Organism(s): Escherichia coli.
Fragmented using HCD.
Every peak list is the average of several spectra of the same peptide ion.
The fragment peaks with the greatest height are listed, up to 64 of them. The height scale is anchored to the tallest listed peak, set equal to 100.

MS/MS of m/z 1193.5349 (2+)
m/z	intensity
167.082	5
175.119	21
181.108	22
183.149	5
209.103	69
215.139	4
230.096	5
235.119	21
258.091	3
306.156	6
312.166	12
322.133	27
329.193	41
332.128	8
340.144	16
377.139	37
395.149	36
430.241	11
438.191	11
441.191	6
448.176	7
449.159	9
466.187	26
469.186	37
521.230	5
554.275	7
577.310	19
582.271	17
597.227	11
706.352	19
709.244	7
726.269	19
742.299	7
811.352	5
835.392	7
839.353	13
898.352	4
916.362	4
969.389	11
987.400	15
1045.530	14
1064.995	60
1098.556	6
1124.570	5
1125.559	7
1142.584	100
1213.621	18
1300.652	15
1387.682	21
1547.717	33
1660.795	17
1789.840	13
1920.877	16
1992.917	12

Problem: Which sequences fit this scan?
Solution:
1) C(+57.02)PHAMEIC(+57.02)SSAPPLEEFTPGR - 0.99

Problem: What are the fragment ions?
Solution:
175.119 y1
181.108 int. HA-CO
209.103 int. HA
230.096 a2
235.119 int. PH
258.091 b2
306.156 int. PHA
312.166 y3-NH3
329.193 y3
332.128 int. AME
340.144 int. HAM
377.139 b3-H2O
395.149 b3
430.241 y4
438.191 a4
448.176 b4-H2O
466.187 b4
469.186 int. HAME
577.310 y5
597.227 b5
706.352 y6
726.269 b6
811.352 a7
835.392 y7
839.353 b7
1045.530 y9
1064.995 y19²⁺
1124.570 y10-H2O
1125.559 y10-NH3
1142.584 y10
1213.621 y11
1300.652 y12
1387.682 y13
1547.717 y14
1660.795 y15
1789.840 y16
1920.877 y17

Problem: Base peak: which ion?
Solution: The annotation at m/z 1142.584 is y10, which stands for the last 10 residues (PPLEEFTPGR), charge 1+.

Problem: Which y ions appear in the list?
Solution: y1, y3, y4, y5, y6, y7, y9, y10, y11, y12, y13, y14, y15, y16, y17 and y19.